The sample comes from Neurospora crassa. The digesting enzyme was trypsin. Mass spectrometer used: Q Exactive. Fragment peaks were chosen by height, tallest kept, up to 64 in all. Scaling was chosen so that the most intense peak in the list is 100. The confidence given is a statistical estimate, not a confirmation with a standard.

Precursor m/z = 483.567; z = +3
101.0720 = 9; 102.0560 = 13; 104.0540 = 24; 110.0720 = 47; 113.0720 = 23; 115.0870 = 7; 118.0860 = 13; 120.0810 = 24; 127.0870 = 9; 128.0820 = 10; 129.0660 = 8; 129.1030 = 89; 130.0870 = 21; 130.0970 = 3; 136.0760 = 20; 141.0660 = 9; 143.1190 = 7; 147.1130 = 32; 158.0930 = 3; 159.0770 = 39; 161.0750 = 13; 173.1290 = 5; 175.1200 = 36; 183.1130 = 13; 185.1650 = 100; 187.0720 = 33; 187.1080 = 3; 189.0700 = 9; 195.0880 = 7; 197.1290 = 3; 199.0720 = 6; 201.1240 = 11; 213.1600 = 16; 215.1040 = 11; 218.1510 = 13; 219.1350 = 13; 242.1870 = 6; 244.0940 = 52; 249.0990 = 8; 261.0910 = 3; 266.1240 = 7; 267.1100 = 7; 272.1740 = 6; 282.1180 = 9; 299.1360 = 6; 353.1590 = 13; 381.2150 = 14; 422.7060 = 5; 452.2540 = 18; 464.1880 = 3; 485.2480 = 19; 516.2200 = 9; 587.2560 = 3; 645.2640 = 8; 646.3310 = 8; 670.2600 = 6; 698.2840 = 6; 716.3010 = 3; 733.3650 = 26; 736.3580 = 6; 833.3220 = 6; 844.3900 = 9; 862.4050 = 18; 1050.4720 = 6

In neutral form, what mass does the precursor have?
1447.679 Da, calculated as (m/z − 1.00728) × 3.

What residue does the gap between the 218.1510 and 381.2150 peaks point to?
The spacing comes out at 163.0640. That corresponds to tyrosine (Y), residue mass 163.0633.

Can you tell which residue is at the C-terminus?
Lysine (K).

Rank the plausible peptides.
LVDAGMESGHAYAK (prob. 99%)

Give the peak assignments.
imm E 102.06 | imm M 104.05 | imm H 110.07 | y1-18 129.10 | y1-17 130.09 | imm Y 136.08 | y1 147.11 | a2 185.17 | y2-17 201.12 | b2 213.16 | y2 218.15 | int(DAG) 244.09 | int(GHA) 266.12 | int(SGH) 282.12 | int(SGHA) 353.16 | y3 381.22 | y8-18(2+) 422.71 | y4 452.25 | y6 646.33 | y7 733.37 | y8-18 844.39 | y8 862.41 | y10 1050.47

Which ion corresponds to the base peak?
m/z 185.1650 corresponds to a2, i.e. the first 2 residues (LV), charge 1+, minus CO.